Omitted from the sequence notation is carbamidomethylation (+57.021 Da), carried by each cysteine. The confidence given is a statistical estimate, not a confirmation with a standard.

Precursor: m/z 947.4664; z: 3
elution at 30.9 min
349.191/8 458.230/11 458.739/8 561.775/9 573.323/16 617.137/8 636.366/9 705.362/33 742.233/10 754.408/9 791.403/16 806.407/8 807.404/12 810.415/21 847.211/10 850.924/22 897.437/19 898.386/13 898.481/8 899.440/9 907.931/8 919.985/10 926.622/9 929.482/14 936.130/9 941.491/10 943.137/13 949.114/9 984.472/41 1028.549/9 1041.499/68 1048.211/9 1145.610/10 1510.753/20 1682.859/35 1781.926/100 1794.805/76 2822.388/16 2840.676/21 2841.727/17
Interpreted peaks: y3 +SSR (349.191), y8 (810.415), y9 +S (897.437), y10 +S (984.472), y11 +G (1041.499), y17 2+ (806.407), b5 (573.323), b8 2+ +NNN (458.230), b9 +I (1028.549), b16 2+ (850.924), y7-H2O (705.362), y12-H2O 2+ (561.775), b14-H2O (1510.753), b15-H2O 2+ (791.403), b16-H2O (1682.859), b17-H2O (1781.926), b18-H2O 2+ (919.985), p-H2O 3+ (941.491)
Interpretation: RITAMNNNISNPTTATVGSSSSSSISSR
Reliability: 90%
Mods: none
Chemical formula: C112H194N38O46S
Mass error: +1.5 ppm

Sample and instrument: Species sampled: Arabidopsis thaliana. The peptides come from proteins digested with trypsin. MS/MS on timsTOF Pro, fragmentation by CID.